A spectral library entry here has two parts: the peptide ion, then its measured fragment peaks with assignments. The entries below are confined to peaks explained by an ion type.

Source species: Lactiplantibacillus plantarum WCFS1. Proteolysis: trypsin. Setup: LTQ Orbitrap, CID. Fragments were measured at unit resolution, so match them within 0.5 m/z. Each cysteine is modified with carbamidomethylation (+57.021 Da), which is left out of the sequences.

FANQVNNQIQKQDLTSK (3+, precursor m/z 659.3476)
219.1 [0.032] b2
448.4 [0.029] y4
461.2 [0.041] b4
560.2 [0.049] b5
561.1 [0.018] b5 13C
586.8 [0.214] y15+++
595.1 [0.043] y10++
652.1 [0.085] y11++
691.4 [0.023] y6
709.1 [0.789] y12++
758.7 [0.891] y13++
822.4 [0.132] y14++
879.6 [1.000] y15++
915.1 [0.116] y16++
Conf.: 0.99

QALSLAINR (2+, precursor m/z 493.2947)
289.2 [0.076] y2
402.3 [0.054] y3
473.3 [0.137] y4
484.3 [1.000] precursor-H2O++
567.4 [0.061] b6-NH3
673.4 [0.051] y6
Conf.: 0.99

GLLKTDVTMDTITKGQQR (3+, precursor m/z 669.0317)
431.3 [0.032] y3
466.3 [0.219] y8++
488.3 [0.457] y4
489.4 [0.048] y4 13C
574.8 [0.108] y15+++
588.4 [0.062] b11++
606.6 [0.094] y16-H2O+++
612.5 [0.121] y16+++
616.3 [0.170] y5
617.5 [0.039] y5 13C
628.4 [0.026] b6
639.8 [0.038] y11++
689.3 [0.156] y12++
695.4 [0.042] b13++
717.4 [0.332] y6
718.5 [0.080] y6 13C
727.3 [0.046] b7
746.7 [0.175] y13++
788.2 [0.103] b15++
797.6 [1.000] y14++
830.5 [0.073] y7
831.5 [0.024] y7 13C
861.4 [0.245] y15++
918.2 [0.146] y16++
931.7 [0.070] y8
932.5 [0.023] y8 13C
1074.3 [0.130] b10
1075.5 [0.059] b10 13C
1175.7 [0.048] b11
1177.6 [0.032] y10
Conf.: 0.99

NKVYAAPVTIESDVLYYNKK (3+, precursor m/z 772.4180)
243.2 [0.073] b2
342.2 [0.073] b3
505.3 [0.079] b4
715.3 [0.027] y5
835.2 [0.165] y14++
906.0 [0.175] y16++
987.3 [0.875] y17++
1037.3 [1.000] y18++
1042.6 [0.056] y8
1129.8 [0.030] y9
Conf.: 0.99

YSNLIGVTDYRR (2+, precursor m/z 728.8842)
365.1 [0.115] b3
450.2 [0.160] a4
476.1 [0.190] y3-H2O
478.1 [0.169] b4
494.2 [1.000] y3
495.1 [0.130] y3 13C
546.9 [0.333] y9++
574.1 [0.248] b5-NH3
591.2 [0.258] b5
603.9 [0.322] y10++
647.4 [0.119] y11++
692.3 [0.188] y5-H2O
710.3 [0.184] y5
719.8 [0.938] precursor-H2O++
792.3 [0.082] y6-NH3
830.3 [0.079] b8-H2O
848.3 [0.210] b8 or y7-H2O
849.3 [0.762] y7-NH3
850.4 [0.302] y7-NH3 13C
866.4 [0.206] y7
867.3 [0.099] y7 13C
946.3 [0.105] b9-NH3
Conf.: 0.99